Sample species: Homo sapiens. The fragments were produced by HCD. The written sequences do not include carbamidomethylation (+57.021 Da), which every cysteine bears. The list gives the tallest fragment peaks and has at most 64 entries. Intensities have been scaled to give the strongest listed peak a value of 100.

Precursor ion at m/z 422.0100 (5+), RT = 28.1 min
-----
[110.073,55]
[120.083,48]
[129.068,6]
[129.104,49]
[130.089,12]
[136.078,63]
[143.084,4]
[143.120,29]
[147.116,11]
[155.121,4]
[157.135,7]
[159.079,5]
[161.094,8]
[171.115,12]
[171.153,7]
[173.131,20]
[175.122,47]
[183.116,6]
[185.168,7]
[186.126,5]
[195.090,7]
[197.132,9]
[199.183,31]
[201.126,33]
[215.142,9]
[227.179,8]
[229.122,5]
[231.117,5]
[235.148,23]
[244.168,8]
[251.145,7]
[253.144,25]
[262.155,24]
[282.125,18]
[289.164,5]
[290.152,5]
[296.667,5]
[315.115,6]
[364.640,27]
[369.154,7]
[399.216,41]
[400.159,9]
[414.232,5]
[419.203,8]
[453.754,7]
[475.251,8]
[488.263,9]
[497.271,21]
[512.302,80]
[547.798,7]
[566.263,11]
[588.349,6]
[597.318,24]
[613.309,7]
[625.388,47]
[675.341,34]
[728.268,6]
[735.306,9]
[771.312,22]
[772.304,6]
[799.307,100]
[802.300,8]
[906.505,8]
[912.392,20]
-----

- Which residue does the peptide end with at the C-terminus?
  The residue is arginine (R).

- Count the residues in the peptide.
  It has 18 residues.

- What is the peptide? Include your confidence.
  HCRDCALVTSSGHLLHSR, confident

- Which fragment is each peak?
  - y4, 512.302
- imm H, 110.073
- y5, 625.388
- y1, 175.122
- y3, 399.216
- y2, 262.155
- y9++, 497.271
- internal SGH, 282.125
- y9-H2O++, 488.263
- y8, 906.505
- y10++, 547.798
- y8++, 453.754

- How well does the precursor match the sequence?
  +6.1 ppm, based on a calculated m/z of 422.0074.